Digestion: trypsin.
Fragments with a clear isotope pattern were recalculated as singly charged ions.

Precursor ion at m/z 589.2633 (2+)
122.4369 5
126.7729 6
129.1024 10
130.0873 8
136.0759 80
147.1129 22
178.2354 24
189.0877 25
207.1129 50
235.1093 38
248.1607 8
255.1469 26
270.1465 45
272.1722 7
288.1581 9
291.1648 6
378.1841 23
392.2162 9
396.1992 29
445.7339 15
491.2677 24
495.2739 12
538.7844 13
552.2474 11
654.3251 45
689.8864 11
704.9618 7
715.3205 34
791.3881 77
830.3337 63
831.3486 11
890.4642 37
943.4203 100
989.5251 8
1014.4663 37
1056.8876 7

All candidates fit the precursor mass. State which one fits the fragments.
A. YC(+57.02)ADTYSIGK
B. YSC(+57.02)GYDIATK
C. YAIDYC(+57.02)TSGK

Option C.

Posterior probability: 99%
Interpreted peaks: y8 = 943.4203, imm Y = 136.0759, y7 = 830.3337, a2 = 207.1129, b2 = 235.1093, y9 = 1014.4663, y6 = 715.3205, internal-TS = 189.0877, y1 = 147.1129, y5 = 552.2474, y1-H2O = 129.1024, y4 = 392.2162, y1-NH3 = 130.0873, y3 = 291.1648